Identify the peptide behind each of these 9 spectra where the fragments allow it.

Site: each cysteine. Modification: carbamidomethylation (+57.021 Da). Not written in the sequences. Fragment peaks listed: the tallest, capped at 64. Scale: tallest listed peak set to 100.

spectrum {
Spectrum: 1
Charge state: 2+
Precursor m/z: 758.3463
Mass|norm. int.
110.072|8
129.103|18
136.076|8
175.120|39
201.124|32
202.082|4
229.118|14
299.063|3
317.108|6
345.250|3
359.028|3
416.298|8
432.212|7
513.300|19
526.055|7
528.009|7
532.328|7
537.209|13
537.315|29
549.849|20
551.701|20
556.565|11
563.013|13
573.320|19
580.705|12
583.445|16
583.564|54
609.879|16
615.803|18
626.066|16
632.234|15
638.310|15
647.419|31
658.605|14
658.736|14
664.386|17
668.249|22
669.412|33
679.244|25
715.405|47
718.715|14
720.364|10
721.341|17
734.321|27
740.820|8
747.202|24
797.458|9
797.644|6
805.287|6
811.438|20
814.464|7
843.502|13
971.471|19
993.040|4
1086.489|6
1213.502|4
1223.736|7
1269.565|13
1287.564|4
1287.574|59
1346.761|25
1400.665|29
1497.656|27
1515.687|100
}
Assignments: 175.120 is y1, 416.298 is y3, 811.438 is y6, 971.471 is y7, 1086.489 is y8, 1287.574 is y10, 1400.665 is y11, 229.118 is b2, 1213.502 is b10, 1269.565 is y10-H2O, 201.124 is a2, 1515.687 is precursor, 317.108 is internal SND, 110.072 is Imm-H
ID: DLSNDCHEELKR
Assignment confidence: almost certain
Modifications: only the fixed ones; Precursor mass error: -0.2 ppm; Species: Trypanosoma brucei

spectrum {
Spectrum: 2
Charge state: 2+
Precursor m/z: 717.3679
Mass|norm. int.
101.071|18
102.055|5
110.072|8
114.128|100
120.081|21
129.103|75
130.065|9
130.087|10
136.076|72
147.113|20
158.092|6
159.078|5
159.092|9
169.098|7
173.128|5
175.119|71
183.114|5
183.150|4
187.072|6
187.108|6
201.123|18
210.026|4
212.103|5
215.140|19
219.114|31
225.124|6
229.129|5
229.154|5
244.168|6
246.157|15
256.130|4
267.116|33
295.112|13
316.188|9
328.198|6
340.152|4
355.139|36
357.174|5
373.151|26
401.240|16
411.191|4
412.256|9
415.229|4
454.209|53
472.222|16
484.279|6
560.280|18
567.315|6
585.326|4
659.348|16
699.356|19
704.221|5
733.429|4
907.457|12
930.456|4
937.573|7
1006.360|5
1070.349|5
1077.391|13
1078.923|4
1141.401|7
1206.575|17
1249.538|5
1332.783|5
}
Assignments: 175.119 is y1, 246.157 is y2, 930.456 is y8, 1206.575 is y10, 158.092 is y1-NH3, 229.129 is y2-NH3, 102.055 is Imm-E, 120.081 is Imm-F
ID: KVEFTLPDEEAR
Assignment confidence: highly likely
Modifications: none; Precursor mass error: +1.0 ppm; Species: Trypanosoma brucei

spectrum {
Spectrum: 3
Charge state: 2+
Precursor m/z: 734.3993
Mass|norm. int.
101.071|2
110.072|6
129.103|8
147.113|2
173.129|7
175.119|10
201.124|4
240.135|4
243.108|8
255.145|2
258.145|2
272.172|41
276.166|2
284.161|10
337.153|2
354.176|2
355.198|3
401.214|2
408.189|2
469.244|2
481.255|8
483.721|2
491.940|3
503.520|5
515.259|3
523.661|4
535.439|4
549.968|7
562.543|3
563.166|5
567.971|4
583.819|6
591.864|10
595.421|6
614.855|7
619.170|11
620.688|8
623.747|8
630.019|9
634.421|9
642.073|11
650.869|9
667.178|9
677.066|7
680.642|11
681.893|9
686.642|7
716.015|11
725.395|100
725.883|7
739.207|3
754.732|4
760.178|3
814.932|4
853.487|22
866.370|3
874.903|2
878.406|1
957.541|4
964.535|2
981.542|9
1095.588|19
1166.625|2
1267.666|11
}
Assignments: 175.119 is y1, 272.172 is y2, 401.214 is y3, 515.259 is y4, 725.395 is y6, 853.487 is y7, 981.542 is y8, 1095.588 is y9, 1166.625 is y10, 583.819 is y10²⁺, 1267.666 is y11, 201.124 is b2, 255.145 is y2-NH3, 964.535 is y8-NH3, 284.161 is b3-H2O, 355.198 is b4-H2O, 469.244 is b5-H2O, 173.129 is a2, 725.883 is precursor-NH3²⁺, 243.108 is internal NQ, 101.071 is Imm-Q
ID: LSTANQKPINEPR
Assignment confidence: almost certain
Modifications: none; Precursor mass error: -0.1 ppm

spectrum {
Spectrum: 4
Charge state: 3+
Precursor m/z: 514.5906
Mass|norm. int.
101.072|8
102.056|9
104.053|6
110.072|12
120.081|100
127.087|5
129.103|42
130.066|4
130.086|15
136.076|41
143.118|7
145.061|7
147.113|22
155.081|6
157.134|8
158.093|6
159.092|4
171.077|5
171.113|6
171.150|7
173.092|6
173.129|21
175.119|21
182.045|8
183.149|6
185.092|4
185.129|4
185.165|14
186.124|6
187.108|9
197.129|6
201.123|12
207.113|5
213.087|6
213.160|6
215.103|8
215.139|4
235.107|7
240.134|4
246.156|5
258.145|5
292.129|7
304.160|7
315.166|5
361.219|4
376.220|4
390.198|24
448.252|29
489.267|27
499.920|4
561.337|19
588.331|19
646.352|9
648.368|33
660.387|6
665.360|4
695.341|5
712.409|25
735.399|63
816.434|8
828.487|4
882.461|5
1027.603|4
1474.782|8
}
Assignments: 147.113 is y1, 390.198 is y4, 489.267 is y5, 588.331 is y6, 129.103 is y1-H2O, 130.086 is y1-NH3, 258.145 is y2-H2O, 130.066 is y2-NH3²⁺, 315.166 is y3-H2O, 102.056 is Imm-E, 104.053 is Imm-M, 136.076 is Imm-Y
ID: DM[Oxidation]GKIETYVVGGEK
Assignment confidence: highly likely
Modifications: oxidation on M2; Precursor mass error: +3.7 ppm

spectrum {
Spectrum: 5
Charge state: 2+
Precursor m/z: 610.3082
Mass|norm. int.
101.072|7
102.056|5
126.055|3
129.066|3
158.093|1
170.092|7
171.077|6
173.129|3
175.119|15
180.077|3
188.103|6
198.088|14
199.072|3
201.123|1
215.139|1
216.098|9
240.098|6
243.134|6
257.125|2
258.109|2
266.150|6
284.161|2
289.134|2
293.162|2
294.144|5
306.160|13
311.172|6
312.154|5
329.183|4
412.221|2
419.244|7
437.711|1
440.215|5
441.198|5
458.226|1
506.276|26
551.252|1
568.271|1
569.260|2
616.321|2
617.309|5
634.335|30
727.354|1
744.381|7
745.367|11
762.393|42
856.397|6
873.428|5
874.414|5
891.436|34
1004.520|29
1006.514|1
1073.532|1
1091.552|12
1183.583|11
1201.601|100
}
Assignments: 175.119 is y1, 306.160 is y2, 419.244 is y3, 506.276 is y4, 634.335 is y5, 762.393 is y6, 891.436 is y7, 1004.520 is y8, 1091.552 is y9, 216.098 is b2, 329.183 is b3, 458.226 is b4, 158.093 is y1-NH3, 289.134 is y2-NH3, 616.321 is y5-H2O, 617.309 is y5-NH3, 744.381 is y6-H2O, 745.367 is y6-NH3, 873.428 is y7-H2O, 874.414 is y7-NH3, 437.711 is y7-NH3²⁺, 1073.532 is y9-H2O, 198.088 is b2-H2O, 199.072 is b2-NH3, 311.172 is b3-H2O, 312.154 is b3-NH3, 440.215 is b4-H2O, 441.198 is b4-NH3, 568.271 is b5-H2O, 569.260 is b5-NH3, 101.072 is a1, 188.103 is a2, 173.129 is internal SL-CO, 201.123 is internal SL, 215.139 is internal LE-CO, 240.098 is internal EQ-H2O, 243.134 is internal LE, 257.125 is internal QQ, 258.109 is internal EQ, 102.056 is Imm-E
ID: QSLEQQSLMR
Assignment confidence: almost certain
Modifications: none; Precursor mass error: -0.7 ppm; Species: Trypanosoma brucei

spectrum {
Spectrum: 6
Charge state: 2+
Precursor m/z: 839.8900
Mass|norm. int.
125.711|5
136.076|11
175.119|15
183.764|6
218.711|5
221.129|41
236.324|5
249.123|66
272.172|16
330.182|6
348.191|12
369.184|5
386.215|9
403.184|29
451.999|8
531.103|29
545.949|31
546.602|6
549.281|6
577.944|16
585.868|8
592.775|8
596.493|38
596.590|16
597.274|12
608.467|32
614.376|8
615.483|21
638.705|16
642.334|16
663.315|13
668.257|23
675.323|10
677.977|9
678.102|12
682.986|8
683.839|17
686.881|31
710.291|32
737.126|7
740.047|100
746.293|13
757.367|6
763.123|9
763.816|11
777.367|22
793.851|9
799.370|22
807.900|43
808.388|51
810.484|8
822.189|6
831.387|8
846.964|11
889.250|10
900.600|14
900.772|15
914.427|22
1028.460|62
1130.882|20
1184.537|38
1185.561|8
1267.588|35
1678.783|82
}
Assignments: 175.119 is y1, 272.172 is y2, 386.215 is y3, 549.281 is y4, 663.315 is y5, 777.367 is y6, 914.427 is y7, 1028.460 is y8, 1184.537 is y10, 592.775 is y10²⁺, 249.123 is b2, 348.191 is b3, 369.184 is y3-NH3, 1267.588 is y11-CH4SO, 330.182 is b3-H2O, 221.129 is a2, 831.387 is precursor-NH3²⁺, 1678.783 is precursor, 136.076 is Imm-Y
ID: TFVM[Oxidation]GVNHNNYNPR
Assignment confidence: almost certain
Modifications: oxidation on M4; Precursor mass error: -1.6 ppm; Species: Trypanosoma brucei

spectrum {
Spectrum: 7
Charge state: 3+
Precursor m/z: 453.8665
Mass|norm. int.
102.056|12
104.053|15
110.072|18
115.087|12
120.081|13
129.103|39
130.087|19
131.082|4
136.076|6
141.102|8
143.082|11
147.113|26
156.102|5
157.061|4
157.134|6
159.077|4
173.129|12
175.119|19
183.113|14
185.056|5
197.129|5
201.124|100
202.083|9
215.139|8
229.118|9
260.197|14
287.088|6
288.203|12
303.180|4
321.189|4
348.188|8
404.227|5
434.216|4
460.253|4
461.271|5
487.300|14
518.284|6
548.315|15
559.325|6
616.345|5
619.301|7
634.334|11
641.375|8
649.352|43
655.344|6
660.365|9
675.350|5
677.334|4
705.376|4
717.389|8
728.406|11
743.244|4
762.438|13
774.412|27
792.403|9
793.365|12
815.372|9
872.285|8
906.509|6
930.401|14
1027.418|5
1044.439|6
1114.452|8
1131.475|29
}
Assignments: 147.113 is y1, 260.197 is y2, 518.284 is y4, 655.344 is y5, 815.372 is y6, 930.401 is y7, 1044.439 is y8, 1131.475 is y9, 229.118 is b2, 129.103 is y1-H2O, 130.087 is y1-NH3, 1027.418 is y8-NH3, 1114.452 is y9-NH3, 201.124 is a2, 102.056 is Imm-E, 110.072 is Imm-H
ID: DLSNDCHEELK
Assignment confidence: almost certain
Modifications: only the fixed ones; Precursor mass error: +0.3 ppm; Species: Trypanosoma brucei

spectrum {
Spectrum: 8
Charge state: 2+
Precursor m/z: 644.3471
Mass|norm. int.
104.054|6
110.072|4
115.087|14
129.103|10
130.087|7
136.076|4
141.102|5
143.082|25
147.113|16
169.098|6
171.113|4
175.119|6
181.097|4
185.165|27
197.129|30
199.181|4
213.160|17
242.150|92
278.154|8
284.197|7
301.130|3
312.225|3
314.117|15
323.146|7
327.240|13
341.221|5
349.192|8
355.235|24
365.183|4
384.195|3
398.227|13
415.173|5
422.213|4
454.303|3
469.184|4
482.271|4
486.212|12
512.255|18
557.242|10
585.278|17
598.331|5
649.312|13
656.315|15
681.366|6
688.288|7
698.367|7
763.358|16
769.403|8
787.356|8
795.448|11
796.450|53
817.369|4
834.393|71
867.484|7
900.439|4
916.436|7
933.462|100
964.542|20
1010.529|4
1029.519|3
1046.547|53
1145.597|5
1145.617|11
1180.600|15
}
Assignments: 147.113 is y1, 278.154 is y2, 349.192 is y3, 512.255 is y4, 649.312 is y5, 763.358 is y6, 834.393 is y7, 933.462 is y8, 1046.547 is y9, 1145.617 is y10, 143.082 is b2, 242.150 is b3, 355.235 is b4, 454.303 is b5, 129.103 is y1-H2O, 130.087 is y1-NH3, 817.369 is y7-NH3, 916.436 is y8-NH3, 1029.519 is y9-NH3, 115.087 is a2, 327.240 is a4, 171.113 is internal AV, 185.165 is internal VI-CO, 213.160 is internal VI, 284.197 is internal AVI, 301.130 is internal HY, 323.146 is internal ANH, 415.173 is internal NHY, 422.213 is internal VANH, 486.212 is internal ANHY, 104.054 is Imm-M, 110.072 is Imm-H, 136.076 is Imm-Y
ID: AAVIVANHYAMK
Assignment confidence: almost certain
Modifications: none; Precursor mass error: -0.7 ppm; Species: Trypanosoma brucei

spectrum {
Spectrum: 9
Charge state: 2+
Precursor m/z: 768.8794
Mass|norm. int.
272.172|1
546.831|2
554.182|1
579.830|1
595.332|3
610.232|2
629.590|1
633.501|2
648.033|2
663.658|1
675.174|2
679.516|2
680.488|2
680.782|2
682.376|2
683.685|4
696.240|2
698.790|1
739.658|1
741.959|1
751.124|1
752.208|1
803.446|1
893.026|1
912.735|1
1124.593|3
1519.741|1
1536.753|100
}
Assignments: 272.172 is y2, 1124.593 is y9, 595.332 is y5-NH3, 1536.753 is precursor
ID: [Gln->pyro-Glu]-QTAEQQQQPSRPR
Assignment confidence: about even

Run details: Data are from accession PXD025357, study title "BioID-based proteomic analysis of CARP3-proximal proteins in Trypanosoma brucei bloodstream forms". In terms of species, the sample is from Trypanosoma brucei. Digestion protease: trypsin. Instrument | Q Exactive. Fragments with a clear isotope pattern were recalculated as singly charged ions.